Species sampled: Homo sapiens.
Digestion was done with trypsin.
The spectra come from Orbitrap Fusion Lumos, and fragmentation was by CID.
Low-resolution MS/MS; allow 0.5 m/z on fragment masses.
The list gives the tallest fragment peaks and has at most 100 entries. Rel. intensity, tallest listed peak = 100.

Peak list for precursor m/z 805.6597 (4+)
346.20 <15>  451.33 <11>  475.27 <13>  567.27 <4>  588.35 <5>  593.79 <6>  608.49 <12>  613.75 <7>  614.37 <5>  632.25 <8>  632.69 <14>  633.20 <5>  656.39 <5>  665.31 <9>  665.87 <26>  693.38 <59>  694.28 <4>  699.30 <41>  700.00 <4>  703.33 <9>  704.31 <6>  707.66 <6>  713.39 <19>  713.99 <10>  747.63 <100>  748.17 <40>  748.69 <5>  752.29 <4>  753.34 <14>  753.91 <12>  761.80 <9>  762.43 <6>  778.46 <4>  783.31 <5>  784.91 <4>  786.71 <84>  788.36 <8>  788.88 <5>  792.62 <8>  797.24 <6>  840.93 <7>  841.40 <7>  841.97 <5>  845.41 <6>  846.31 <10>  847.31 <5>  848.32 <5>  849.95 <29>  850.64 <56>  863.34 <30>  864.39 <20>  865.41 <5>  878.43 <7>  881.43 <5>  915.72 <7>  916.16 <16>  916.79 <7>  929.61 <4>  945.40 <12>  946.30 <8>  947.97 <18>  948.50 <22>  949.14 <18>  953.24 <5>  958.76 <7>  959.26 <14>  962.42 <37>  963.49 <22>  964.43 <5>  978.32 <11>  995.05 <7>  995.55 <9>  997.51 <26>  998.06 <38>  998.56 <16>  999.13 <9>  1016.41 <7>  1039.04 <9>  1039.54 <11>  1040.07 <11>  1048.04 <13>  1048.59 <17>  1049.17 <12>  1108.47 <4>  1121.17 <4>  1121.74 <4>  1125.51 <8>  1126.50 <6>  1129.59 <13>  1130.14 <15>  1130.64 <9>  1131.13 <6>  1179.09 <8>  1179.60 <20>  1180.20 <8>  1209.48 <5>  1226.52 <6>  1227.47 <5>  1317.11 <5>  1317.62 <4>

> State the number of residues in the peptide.
Residue count: 22.

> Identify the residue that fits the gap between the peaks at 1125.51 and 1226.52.
Here the gap is 101.01, a match for threonine (T) with its residue mass of 101.05.

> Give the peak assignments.
y3 346.20, y4 475.27, y5 588.35, y6 703.33, y7 863.34, y8 962.42, y9 1125.51, y10 1226.52, y13 2+ 761.80, b9 2+ 849.95, b11 2+ 948.50, b12 2+ 997.51, b13 2+ 1048.04, b15 2+ 1179.60, y7-H2O 845.41, y7-NH3 846.31, y9-NH3 1108.47, y10-NH3 1209.48, b13-H2O 2+ 1039.04, y8-NH3 or b3-H2O 945.40, y7-NH3 isotope 847.31, y7 isotope 864.39, y9 isotope 1126.50, y10 isotope 1227.47

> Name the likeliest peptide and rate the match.
[TMTpro]-K[TMTpro]EPEAFDWSPVVTYVC[Carbamidomethyl]DLEGNR
How sure: 99%
Alternatives: none in contention

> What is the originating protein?
Nicotinamide N-methyltransferase (NNMT, P40261), residues 100 to 121.

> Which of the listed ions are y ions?
y3, y4, y5, y6, y7, y8, y9, y10 and y13.